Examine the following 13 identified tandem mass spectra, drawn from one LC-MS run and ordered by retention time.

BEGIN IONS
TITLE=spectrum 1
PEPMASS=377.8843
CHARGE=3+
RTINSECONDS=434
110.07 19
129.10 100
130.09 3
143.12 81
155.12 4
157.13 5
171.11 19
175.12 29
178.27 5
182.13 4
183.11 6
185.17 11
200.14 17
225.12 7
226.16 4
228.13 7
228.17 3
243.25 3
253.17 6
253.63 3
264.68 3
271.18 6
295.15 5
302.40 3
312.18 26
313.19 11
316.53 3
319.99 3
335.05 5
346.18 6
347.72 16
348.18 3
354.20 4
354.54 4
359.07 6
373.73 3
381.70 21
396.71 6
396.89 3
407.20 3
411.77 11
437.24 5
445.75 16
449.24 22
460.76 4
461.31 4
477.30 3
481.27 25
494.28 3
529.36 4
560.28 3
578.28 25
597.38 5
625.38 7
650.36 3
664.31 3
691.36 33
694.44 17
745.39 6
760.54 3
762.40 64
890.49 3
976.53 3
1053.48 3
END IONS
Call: AVAKALEHHR (0.99)
Precursor error: +0.2 ppm
Share of listed intensity explained: 58%
Backbone bonds with an ion: 9 of 9
Source protein: MICOS complex subunit MIC60 (IMMT, Q16891)
Peak annotations: 110.07 -> Imm-H | 143.12 -> a2 | 171.11 -> b2 | 175.12 -> y1 | 200.14 -> internal-AK | 225.12 -> y3^2+ | 271.18 -> internal-AKA | 295.15 -> y2-17 | 312.18 -> y2 | 346.18 -> y5^2+ | 354.20 -> y9^3+ | 354.54 -> y9^3+ isotope | 381.70 -> y6^2+ | 437.24 -> y7-17^2+ | 445.75 -> y7^2+ | 449.24 -> y3 | 481.27 -> y8^2+ | 578.28 -> y4 | 691.36 -> y5 | 762.40 -> y6 | 890.49 -> y7

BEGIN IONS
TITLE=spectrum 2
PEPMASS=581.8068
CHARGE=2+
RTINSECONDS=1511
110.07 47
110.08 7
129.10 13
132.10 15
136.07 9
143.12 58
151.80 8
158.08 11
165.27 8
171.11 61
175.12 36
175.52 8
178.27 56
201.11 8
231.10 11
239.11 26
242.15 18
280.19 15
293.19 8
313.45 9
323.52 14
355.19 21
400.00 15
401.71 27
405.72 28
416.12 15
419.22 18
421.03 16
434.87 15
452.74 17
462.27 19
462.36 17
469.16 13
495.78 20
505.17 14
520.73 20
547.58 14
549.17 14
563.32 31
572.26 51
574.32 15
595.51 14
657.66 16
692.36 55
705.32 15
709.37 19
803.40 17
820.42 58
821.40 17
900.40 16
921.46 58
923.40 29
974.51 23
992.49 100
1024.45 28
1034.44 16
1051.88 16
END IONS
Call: AVATQETSTVR (0.99)
Precursor error: +0.1 ppm
Share of listed intensity explained: 40%
Backbone bonds with an ion: 7 of 10
Source protein: Low-density lipoprotein receptor (LDLR, P01130)
Peak annotations: 143.12 -> a2 | 171.11 -> b2 | 175.12 -> y1 | 242.15 -> b3 | 401.71 -> y7-18^2+ | 462.27 -> y4 | 563.32 -> y5 | 692.36 -> y6 | 803.40 -> y7-17 | 820.42 -> y7 | 921.46 -> y8 | 992.49 -> y9

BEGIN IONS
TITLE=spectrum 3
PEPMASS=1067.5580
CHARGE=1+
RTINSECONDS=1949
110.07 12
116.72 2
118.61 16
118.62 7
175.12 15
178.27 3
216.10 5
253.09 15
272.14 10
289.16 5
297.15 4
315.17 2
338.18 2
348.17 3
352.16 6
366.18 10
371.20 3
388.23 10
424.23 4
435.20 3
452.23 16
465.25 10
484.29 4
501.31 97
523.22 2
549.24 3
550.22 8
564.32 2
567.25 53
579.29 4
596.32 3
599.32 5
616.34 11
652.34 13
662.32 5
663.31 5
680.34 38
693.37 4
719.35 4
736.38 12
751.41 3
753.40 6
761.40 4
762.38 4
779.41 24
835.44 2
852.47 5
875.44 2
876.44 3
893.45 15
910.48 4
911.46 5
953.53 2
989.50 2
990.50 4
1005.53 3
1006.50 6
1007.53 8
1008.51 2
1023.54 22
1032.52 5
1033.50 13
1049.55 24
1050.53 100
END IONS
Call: NTVHDIVNR (0.99)
Precursor error: -1.2 ppm
Share of listed intensity explained: 80%
Backbone bonds with an ion: 8 of 8
Source protein: Cleavage and polyadenylation specificity factor subunit 3 (CPSF3, Q9UKF6)
Peak annotations: 110.07 -> Imm-H | 175.12 -> y1 | 216.10 -> b2 | 253.09 -> internal-HD | 289.16 -> y2 | 315.17 -> b3 | 338.18 -> internal-TVH | 352.16 -> internal-VHD | 366.18 -> internal-HDI | 388.23 -> y3 | 424.23 -> a4 | 435.20 -> b4-17 | 452.23 -> b4 | 465.25 -> internal-VHDI | 484.29 -> y4-17 | 501.31 -> y4 | 549.24 -> b5-18 | 550.22 -> b5-17 | 567.25 -> b5 | 599.32 -> y5-17 | 616.34 -> y5 | 652.34 -> a6 | 662.32 -> b6-18 | 663.31 -> b6-17 | 680.34 -> b6 | 736.38 -> y6-17 | 751.41 -> a7 | 753.40 -> y6 | 761.40 -> b7-18 | 762.38 -> b7-17 | 779.41 -> b7 | 835.44 -> y7-17 | 852.47 -> y7 | 875.44 -> b8-18 | 876.44 -> b8-18 isotope | 893.45 -> b8 | 953.53 -> y8 | 1049.55 -> prec-18 | 1050.53 -> prec-17

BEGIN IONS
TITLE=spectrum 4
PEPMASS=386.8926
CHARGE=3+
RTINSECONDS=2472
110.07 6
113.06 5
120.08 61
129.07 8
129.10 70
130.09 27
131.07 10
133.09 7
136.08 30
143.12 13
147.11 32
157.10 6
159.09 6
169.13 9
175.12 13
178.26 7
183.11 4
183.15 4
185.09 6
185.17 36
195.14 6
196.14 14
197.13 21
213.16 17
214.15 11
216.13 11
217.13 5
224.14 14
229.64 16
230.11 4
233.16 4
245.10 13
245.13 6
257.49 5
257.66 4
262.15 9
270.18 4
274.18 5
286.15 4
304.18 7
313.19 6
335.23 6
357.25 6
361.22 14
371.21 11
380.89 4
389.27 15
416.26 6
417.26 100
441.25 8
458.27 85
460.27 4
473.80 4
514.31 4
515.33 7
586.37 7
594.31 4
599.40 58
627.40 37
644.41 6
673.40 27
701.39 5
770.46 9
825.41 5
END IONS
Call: QIFPSKPVSR (0.99)
Precursor error: +0.2 ppm
Share of listed intensity explained: 32%
Backbone bonds with an ion: 7 of 9
Source protein: Protein cereblon (CRBN, Q96SW2)
Peak annotations: 120.08 -> Imm-F | 175.12 -> y1 | 214.15 -> a2 | 224.14 -> b2-18 | 229.64 -> y4^2+ | 245.13 -> y2-17 | 257.49 -> y7^3+ | 262.15 -> y2 | 313.19 -> internal-PSK | 361.22 -> y3 | 371.21 -> b3-18 | 380.89 -> prec-18^3+ | 441.25 -> y4-17 | 458.27 -> y4 | 586.37 -> y5 | 673.40 -> y6 | 701.39 -> b6 | 770.46 -> y7

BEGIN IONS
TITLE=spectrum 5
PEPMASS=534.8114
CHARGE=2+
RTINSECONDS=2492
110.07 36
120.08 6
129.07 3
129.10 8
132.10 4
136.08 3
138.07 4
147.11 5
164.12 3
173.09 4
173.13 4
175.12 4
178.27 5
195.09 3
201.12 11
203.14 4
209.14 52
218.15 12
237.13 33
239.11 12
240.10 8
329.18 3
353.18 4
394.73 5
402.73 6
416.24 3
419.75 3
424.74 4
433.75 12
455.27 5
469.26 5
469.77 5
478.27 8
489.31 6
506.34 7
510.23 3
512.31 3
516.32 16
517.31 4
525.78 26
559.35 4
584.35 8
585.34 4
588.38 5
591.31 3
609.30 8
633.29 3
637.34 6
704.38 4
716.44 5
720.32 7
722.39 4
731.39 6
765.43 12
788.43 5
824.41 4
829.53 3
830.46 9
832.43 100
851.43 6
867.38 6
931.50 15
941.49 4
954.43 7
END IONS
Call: [-17.0265]-QQLQRKTAL (0.90)
Precursor error: -0.5 ppm
Share of listed intensity explained: 13%
Backbone bonds with an ion: 7 of 8
Source protein: Centrosomal P4.1-associated protein (CPAP, Q9HC77)
Peak annotations: 132.10 -> y1 | 203.14 -> y2 | 240.10 -> b2 | 353.18 -> b3 | 424.74 -> b7-18^2+ | 433.75 -> b7^2+ | 469.26 -> b8^2+ | 469.77 -> b8^2+ isotope | 588.38 -> y5 | 637.34 -> b5 | 716.44 -> y6 | 765.43 -> b6 | 829.53 -> y7

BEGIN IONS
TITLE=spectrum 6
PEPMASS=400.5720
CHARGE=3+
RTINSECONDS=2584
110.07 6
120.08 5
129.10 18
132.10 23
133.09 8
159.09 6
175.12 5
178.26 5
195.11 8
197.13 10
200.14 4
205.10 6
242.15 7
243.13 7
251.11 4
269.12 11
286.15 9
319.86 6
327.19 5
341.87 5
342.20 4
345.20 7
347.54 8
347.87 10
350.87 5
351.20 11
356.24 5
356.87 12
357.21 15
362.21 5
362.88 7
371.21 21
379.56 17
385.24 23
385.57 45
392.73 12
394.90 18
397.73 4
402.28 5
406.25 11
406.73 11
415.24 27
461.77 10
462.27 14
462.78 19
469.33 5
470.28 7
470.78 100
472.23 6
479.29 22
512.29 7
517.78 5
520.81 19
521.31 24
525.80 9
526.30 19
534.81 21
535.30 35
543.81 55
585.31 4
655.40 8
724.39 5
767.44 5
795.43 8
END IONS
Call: ERWLRAKQL (0.99)
Precursor error: +0.6 ppm
Share of listed intensity explained: 38%
Backbone bonds with an ion: 6 of 8
Source protein: Mini-chromosome maintenance complex-binding protein (MCMBP, Q9BTE3)
Peak annotations: 132.10 -> y1 | 159.09 -> Imm-W | 242.15 -> y2-18 | 243.13 -> y2-17 | 269.12 -> b2-17 | 286.15 -> b2 | 356.24 -> internal-RAK | 362.21 -> b5-18^2+ | 371.21 -> b5^2+ | 394.90 -> prec-17^3+ | 397.73 -> b6-18^2+ | 406.73 -> b6^2+ | 461.77 -> b7-18^2+ | 462.27 -> b7-17^2+ | 469.33 -> internal-LRAK | 470.78 -> b7^2+ | 472.23 -> b3 | 525.80 -> b8-18^2+ | 526.30 -> b8-17^2+ | 534.81 -> b8^2+ | 724.39 -> b5-17 | 795.43 -> b6-17

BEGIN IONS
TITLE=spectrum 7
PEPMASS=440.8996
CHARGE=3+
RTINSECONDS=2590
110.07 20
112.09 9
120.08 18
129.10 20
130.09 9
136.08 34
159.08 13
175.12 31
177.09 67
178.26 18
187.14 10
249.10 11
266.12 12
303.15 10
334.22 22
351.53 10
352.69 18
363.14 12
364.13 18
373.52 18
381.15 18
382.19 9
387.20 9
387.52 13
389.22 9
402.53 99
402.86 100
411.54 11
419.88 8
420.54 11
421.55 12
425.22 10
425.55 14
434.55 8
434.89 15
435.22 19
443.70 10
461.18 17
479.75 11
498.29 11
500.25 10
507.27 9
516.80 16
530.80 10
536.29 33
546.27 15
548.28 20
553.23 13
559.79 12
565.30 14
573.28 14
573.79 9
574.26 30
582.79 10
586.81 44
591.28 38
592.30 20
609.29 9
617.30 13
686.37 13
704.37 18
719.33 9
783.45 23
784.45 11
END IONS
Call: MTIRDRPFER (0.90)
Precursor error: +0.1 ppm
Share of listed intensity explained: 23%
Backbone bonds with an ion: 3 of 9
Source protein: Syntenin-1 (SDCBP, O00560)
Peak annotations: 112.09 -> Imm-R-17 | 120.08 -> Imm-F | 175.12 -> y1 | 352.69 -> y5^2+ | 387.20 -> b6^2+ | 434.89 -> prec-18^3+ | 435.22 -> prec-17^3+ | 479.75 -> y7-17^2+ | 536.29 -> y8-17^2+ | 548.28 -> y4 | 573.79 -> b9^2+ | 586.81 -> y9-17^2+ | 617.30 -> b5 | 686.37 -> y5-18 | 704.37 -> y5

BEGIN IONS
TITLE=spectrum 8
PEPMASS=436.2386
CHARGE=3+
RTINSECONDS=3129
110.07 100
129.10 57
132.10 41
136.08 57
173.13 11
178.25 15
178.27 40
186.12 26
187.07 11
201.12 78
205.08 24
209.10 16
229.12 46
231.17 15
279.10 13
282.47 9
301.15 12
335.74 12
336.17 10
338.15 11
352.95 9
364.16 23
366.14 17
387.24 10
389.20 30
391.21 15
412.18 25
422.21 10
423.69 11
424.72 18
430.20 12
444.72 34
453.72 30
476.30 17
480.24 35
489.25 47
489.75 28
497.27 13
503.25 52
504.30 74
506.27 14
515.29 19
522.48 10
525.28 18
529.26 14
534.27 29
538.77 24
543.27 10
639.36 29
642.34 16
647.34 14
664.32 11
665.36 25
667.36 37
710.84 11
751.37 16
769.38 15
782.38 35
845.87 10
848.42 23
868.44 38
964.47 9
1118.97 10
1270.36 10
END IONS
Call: VEGKDLPEHAVL (0.99)
Precursor error: +0.8 ppm
Share of listed intensity explained: 34%
Backbone bonds with an ion: 7 of 11
Source protein: Heterogeneous nuclear ribonucleoprotein U (HNRNPU, Q00839)
Peak annotations: 110.07 -> Imm-H | 132.10 -> y1 | 201.12 -> a2 | 229.12 -> b2 | 231.17 -> y2 | 301.15 -> internal-GKD | 364.16 -> internal-PEH | 503.25 -> b9^2+ | 529.26 -> b5 | 534.27 -> internal-PEHAV | 538.77 -> b10^2+ | 642.34 -> b6 | 647.34 -> y6-18 | 665.36 -> y6 | 868.44 -> b8

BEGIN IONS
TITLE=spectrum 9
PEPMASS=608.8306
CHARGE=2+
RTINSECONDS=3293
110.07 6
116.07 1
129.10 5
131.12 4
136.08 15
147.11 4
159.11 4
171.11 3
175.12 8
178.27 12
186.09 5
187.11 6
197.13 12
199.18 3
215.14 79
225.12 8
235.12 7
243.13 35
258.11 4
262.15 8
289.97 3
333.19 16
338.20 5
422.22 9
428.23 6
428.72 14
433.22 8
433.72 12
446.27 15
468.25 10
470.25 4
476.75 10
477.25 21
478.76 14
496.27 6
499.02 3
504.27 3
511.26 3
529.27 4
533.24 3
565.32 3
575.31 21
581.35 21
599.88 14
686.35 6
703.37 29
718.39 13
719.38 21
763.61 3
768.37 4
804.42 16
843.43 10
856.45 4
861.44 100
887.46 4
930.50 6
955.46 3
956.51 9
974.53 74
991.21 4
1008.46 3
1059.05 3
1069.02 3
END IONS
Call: EILGTQEIASR (0.99)
Precursor error: +0.6 ppm
Share of listed intensity explained: 61%
Backbone bonds with an ion: 9 of 10
Source protein: EH domain-binding protein 1-like protein 1 (EHBP1L1, Q8N3D4)
Peak annotations: 171.11 -> internal-LG | 175.12 -> y1 | 215.14 -> a2 | 225.12 -> b2-18 | 243.13 -> b2 | 258.11 -> internal-QE | 262.15 -> y2 | 333.19 -> y3 | 338.20 -> b3-18 | 422.22 -> y8-18^2+ | 446.27 -> y4 | 478.76 -> y9-18^2+ | 496.27 -> b5-18 | 575.31 -> y5 | 686.35 -> y6-17 | 703.37 -> y6 | 804.42 -> y7 | 843.43 -> y8-18 | 861.44 -> y8 | 956.51 -> y9-18 | 974.53 -> y9

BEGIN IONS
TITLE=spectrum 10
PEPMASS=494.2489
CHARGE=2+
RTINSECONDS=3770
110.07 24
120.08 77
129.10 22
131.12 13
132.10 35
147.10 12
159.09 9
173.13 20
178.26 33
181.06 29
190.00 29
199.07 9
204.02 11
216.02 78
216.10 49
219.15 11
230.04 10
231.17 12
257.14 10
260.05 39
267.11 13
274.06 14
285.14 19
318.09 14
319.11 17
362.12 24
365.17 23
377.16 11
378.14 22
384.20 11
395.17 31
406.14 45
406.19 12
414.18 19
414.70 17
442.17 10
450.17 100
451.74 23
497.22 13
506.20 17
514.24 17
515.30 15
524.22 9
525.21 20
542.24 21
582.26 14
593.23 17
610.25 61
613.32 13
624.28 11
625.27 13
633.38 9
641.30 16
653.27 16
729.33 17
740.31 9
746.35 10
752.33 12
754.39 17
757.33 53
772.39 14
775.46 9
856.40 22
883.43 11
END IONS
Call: SQQEHFVL (0.99)
Precursor error: +1.1 ppm
Share of listed intensity explained: 39%
Backbone bonds with an ion: 5 of 7
Source protein: N-acetyltransferase ESCO2 (ESCO2, Q56NI9)
Peak annotations: 110.07 -> Imm-H | 120.08 -> Imm-F | 132.10 -> y1 | 199.07 -> b2-17 | 216.10 -> b2 | 231.17 -> y2 | 377.16 -> internal-QEH-18 | 384.20 -> internal-HFV | 395.17 -> internal-QEH | 414.18 -> internal-EHF | 515.30 -> y4 | 542.24 -> internal-QEHF | 582.26 -> a5 | 593.23 -> b5-17 | 610.25 -> b5 | 729.33 -> a6 | 740.31 -> b6-17 | 754.39 -> y6-18 | 757.33 -> b6 | 772.39 -> y6 | 856.40 -> b7 | 883.43 -> y7-17

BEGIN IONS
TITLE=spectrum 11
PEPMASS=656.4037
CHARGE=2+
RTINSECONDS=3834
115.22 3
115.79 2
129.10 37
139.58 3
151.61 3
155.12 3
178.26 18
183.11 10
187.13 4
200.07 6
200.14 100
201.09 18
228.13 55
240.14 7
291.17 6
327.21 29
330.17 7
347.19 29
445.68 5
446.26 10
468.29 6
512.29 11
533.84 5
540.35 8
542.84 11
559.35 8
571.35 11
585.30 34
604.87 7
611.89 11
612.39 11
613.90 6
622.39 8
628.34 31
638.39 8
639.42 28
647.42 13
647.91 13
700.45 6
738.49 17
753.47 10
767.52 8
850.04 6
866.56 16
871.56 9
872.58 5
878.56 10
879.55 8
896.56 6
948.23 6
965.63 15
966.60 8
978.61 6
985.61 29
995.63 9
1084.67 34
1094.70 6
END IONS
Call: NLVNAKLLVKEA (0.99)
Precursor error: +0.5 ppm
Share of listed intensity explained: 51%
Backbone bonds with an ion: 8 of 11
Source protein: D-3-phosphoglycerate dehydrogenase (PHGDH, O43175)
Peak annotations: 200.14 -> a2 | 201.09 -> y2-18 | 228.13 -> b2 | 327.21 -> b3 | 347.19 -> y3 | 446.26 -> y4 | 512.29 -> b5 | 533.84 -> y10-18^2+ | 542.84 -> y10^2+ | 559.35 -> y5 | 611.89 -> b11^2+ | 612.39 -> b11^2+ isotope | 753.47 -> b7 | 866.56 -> b8 | 871.56 -> y8 | 965.63 -> b9 | 985.61 -> y9 | 1084.67 -> y10

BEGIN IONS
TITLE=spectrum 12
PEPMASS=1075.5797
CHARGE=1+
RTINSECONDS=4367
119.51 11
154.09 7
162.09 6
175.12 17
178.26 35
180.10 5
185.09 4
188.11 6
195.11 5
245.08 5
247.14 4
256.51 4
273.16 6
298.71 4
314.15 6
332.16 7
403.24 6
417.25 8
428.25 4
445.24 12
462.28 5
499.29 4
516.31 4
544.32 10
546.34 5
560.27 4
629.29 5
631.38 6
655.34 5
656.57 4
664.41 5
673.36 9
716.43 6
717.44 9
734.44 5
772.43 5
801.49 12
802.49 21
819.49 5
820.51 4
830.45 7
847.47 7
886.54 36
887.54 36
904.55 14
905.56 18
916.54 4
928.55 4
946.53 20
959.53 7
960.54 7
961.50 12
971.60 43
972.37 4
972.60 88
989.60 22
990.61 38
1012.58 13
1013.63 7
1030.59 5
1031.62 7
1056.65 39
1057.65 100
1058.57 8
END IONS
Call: EVPSFLVER (0.90)
Precursor error: +1.4 ppm
Share of listed intensity explained: 10%
Backbone bonds with an ion: 6 of 8
Source protein: Tectonic-like complex member MKS1 (MKS1, Q9NXB0)
Peak annotations: 175.12 -> y1 | 499.29 -> y4-17 | 516.31 -> y4 | 560.27 -> b5 | 655.34 -> b6-18 | 673.36 -> b6 | 772.43 -> b7 | 830.45 -> y7-17 | 847.47 -> y7 | 946.53 -> y8

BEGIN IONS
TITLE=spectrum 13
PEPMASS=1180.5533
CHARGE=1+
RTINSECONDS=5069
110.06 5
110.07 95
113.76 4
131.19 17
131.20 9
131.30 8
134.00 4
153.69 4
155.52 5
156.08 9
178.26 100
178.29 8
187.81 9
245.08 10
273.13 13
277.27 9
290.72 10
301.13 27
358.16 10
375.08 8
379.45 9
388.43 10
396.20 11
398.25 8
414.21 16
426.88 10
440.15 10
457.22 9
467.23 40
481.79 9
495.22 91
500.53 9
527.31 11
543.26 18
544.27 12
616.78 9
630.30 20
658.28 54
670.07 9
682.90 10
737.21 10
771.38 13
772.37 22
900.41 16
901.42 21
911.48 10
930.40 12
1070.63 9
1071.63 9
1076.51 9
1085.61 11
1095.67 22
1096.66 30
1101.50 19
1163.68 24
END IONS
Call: DELHYLEVY (0.99)
Precursor error: +1.0 ppm
Share of listed intensity explained: 33%
Backbone bonds with an ion: 6 of 8
Source protein: Vacuolar protein sorting-associated protein 35 (VPS35, Q96QK1)
Peak annotations: 110.07 -> Imm-H | 245.08 -> b2 | 358.16 -> b3 | 414.21 -> internal-LHY | 495.22 -> b4 | 543.26 -> internal-ELHY | 658.28 -> b5 | 771.38 -> b6 | 900.41 -> b7

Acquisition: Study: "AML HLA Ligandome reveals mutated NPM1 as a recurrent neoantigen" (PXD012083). This sample is of Homo sapiens origin. The sample: clinical group: acute myeloid leukemia; extract: HLA-bound peptides (immunoprecipitation). No enzymatic digestion preceded the measurement of these peptides. Fragmentation technique: HCD.